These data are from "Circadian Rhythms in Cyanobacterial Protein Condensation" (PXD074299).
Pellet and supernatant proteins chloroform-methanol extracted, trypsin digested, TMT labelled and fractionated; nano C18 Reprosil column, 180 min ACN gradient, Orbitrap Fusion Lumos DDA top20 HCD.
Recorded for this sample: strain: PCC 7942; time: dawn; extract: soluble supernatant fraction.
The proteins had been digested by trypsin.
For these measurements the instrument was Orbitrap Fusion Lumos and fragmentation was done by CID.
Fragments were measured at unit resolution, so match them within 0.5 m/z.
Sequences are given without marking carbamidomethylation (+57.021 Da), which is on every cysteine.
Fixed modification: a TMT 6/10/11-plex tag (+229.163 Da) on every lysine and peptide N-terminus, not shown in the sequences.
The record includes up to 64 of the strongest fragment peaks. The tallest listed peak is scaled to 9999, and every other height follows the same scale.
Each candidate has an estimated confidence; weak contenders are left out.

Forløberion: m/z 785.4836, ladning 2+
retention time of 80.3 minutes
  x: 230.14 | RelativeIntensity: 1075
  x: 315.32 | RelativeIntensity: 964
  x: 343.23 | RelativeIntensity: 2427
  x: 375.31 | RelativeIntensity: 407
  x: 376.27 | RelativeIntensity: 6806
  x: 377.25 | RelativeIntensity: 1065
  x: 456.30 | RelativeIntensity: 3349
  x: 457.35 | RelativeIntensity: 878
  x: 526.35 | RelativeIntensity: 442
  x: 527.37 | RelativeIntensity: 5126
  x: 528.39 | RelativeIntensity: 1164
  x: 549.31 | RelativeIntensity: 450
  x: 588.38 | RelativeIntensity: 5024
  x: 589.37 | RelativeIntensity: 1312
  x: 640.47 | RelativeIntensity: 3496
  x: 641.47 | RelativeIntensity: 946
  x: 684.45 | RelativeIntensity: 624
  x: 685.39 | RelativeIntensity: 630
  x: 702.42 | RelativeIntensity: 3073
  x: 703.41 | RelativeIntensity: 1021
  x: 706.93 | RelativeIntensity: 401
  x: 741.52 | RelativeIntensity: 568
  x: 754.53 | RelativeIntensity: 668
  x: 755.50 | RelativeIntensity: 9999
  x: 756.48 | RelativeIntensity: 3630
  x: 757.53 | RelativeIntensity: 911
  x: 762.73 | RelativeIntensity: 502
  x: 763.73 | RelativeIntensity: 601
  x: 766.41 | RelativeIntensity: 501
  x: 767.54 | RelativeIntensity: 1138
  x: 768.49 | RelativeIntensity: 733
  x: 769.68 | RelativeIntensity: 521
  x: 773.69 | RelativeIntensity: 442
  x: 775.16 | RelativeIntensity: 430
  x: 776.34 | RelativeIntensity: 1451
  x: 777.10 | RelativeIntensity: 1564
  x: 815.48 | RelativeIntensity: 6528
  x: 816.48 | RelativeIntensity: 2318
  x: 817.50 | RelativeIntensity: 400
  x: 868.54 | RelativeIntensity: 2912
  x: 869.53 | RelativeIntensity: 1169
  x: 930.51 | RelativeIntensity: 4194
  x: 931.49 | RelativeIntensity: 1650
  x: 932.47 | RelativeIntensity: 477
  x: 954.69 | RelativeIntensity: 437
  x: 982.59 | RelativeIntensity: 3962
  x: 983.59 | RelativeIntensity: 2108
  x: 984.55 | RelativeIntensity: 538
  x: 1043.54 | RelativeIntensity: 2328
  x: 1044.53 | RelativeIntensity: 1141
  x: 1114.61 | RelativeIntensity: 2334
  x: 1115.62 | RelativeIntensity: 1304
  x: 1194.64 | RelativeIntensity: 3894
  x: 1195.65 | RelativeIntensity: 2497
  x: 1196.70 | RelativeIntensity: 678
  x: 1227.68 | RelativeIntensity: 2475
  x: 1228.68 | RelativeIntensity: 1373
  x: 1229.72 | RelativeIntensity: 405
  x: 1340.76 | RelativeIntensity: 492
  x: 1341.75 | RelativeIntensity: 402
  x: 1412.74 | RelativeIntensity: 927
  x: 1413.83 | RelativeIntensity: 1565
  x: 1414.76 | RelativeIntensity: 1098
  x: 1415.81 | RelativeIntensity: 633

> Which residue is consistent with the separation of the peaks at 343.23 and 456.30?
The difference is 113.07, which corresponds to leucine or isoleucine (L/I), residue mass 113.08.

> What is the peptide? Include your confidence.
ILAIDINPDK (prob. 99%)

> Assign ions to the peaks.
y1	376.27
y3	588.38
y4	702.42
y5	815.48
y6	930.51
y7	1043.54
y8	1114.61
y9	1227.68
b1	343.23
b2	456.30
b3	527.37
b4	640.47
b5	755.50
b6	868.54
b7	982.59
b9	1194.64
y4-18	684.45
y4-17	685.39
a1	315.32
a7	954.69
precursor-18^2+	776.34
y1 isotope	377.25
b2 isotope	457.35
b3 isotope	528.39
y3 isotope	589.37
b4 isotope	641.47
y4 isotope	703.41
b5 isotope	756.48
y5 isotope	816.48
b6 isotope	869.53
y6 isotope	931.49
b7 isotope	983.59
y7 isotope	1044.53
y8 isotope	1115.62
b9 isotope	1195.65
y9 isotope	1228.68

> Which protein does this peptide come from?
S-(hydroxymethyl)glutathione dehydrogenase (Synpcc7942_0459, Q31R28), residues 214 to 223; it is shared, with other genes numbering 1.

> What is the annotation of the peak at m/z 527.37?
m/z 527.37, ion b3, the first 3 residues (ILA), charge 1+.

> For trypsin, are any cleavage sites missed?
No missed cleavages.